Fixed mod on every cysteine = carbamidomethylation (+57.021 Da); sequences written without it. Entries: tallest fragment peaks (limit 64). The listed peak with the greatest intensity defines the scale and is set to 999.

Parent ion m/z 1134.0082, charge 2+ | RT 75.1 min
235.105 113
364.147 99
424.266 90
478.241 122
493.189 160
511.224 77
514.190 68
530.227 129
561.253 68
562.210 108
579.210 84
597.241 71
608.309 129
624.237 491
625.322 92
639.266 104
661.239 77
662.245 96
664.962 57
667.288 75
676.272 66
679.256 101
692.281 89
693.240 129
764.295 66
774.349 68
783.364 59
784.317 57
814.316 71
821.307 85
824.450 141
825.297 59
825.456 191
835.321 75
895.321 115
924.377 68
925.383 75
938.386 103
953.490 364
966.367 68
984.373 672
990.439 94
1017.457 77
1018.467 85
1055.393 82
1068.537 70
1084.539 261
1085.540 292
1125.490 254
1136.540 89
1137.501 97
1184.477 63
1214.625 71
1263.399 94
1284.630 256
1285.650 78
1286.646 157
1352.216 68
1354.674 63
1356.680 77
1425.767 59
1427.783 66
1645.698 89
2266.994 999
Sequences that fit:
* YAEEMSMAAAQMESLNSLYK (strong, 90%)
Precursor mass error: +2.8 ppm | Intensity explained: 48% | Bond coverage: 9 of 19 | Source protein: GldL (gldL, Q5EGM4) | Taxon: Flavobacterium johnsoniae | Precursor neutral mass: 2266.002 Da | Order not fixed by the main ion series: Y1-A2, S6-A8, A10-Q11, S14-K20
Fragment ions:
235.105	b2
364.147	b3
493.189	b4
624.237	b5
824.450	y7
895.321	b8-H2O
953.490	y8
966.367	b9-H2O
984.373	b9
1084.539	y9
1085.540	y9 isotope
1125.490	precursor-NH3++
1354.674	y12
2266.994	precursor

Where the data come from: Source species: Flavobacterium johnsoniae. The sample: medium: CYE medium. Enzymatic digestion was performed using trypsin. Analysis was carried out on timsTOF Pro.